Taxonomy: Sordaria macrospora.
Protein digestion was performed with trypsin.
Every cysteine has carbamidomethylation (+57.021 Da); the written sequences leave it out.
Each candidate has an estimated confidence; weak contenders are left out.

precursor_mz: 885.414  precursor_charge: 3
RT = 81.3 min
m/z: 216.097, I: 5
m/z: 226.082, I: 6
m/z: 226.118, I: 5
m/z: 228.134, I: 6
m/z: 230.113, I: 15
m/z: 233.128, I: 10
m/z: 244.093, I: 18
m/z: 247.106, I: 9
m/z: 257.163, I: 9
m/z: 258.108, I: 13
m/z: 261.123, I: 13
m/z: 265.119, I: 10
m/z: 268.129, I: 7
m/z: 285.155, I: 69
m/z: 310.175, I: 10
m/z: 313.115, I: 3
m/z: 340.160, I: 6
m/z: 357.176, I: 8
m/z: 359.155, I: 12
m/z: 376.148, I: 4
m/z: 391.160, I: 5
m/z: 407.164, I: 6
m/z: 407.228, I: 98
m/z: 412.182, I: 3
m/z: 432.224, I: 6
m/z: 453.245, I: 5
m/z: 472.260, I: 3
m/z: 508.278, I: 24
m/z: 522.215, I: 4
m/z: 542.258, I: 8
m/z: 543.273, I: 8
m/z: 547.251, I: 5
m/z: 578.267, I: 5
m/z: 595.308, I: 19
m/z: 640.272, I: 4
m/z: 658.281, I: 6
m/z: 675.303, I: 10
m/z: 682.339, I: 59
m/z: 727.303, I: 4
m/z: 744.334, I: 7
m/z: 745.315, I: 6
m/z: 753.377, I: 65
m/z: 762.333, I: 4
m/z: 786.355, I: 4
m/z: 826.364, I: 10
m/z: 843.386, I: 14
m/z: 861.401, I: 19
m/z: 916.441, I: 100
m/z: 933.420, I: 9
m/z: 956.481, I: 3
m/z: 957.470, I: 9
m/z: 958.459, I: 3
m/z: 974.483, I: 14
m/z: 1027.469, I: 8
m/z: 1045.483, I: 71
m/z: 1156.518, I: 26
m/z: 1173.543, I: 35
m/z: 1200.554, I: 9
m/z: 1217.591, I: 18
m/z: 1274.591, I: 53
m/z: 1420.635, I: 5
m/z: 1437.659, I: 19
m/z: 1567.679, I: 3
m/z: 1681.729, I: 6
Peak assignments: y2 310.175, y3 407.228, y4 508.278, y5 595.308, y6 682.339, y7 753.377, y8 916.441, y9 1045.483, y10 1173.543, y11 1274.591, y12 1437.659, b3 285.155, b4 432.224, b5 547.251, b6 675.303, b7 762.333, b8 861.401, b9 974.483, b11 1217.591, y9-H2O 1027.469, y10-NH3 1156.518, y10-H2O²⁺ 578.267, y12-NH3 1420.635, b3-NH3 268.129, b6-NH3 658.281, b7-H2O 744.334, b7-NH3 745.315, b9-H2O 956.481, b9-NH3 957.470, b11-NH3 1200.554, a3 257.163, QS internal 216.097, LN internal 228.134, TQ internal 230.113, PY-CO internal 233.128, DQ internal 244.093, YT-H2O internal 247.106, QE internal 258.108, PY internal 261.123, YT internal 265.119, LNE internal 357.176, TQE internal 359.155, FDQ internal 391.160, EYTQ internal 522.215
Call: NGLFDQSVLNEYTQEYASSTPYK
Estimated probability: 99%
Also possible: none
Calculated monoisotopic mass: 2653.2184 Da
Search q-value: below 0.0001
Precursor neutral mass: 2653.220 Da